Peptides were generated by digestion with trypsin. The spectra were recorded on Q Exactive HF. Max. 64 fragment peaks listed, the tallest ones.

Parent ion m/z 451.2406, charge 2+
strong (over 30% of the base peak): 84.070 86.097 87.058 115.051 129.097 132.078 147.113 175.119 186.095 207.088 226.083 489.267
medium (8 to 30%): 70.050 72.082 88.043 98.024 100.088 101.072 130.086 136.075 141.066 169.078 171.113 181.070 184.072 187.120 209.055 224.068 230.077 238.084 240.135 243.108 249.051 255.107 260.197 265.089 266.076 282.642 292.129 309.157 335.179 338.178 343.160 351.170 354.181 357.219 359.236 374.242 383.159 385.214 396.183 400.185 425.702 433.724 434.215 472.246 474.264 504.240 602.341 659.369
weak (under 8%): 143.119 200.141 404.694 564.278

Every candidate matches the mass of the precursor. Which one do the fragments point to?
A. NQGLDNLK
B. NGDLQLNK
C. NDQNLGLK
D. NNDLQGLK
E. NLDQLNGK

Chosen: A (NQGLDNLK). Ion matches (b and y): 7 for A, 3 for B, 3 for C, 2 for D and 2 for E.

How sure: 99%
Annotation: 147.113 y1; 260.197 y2; 374.242 y3; 489.267 y4; 602.341 y5; 659.369 y6; 243.108 b2; 130.086 y1-NH3; 357.219 y3-NH3; 472.246 y4-NH3; 385.214 y7-H2O^2+; 226.083 b2-NH3; 396.183 b4-NH3; 343.160 internal LDN; 400.185 internal GLDN; 86.097 L/I immonium; 101.072 Q immonium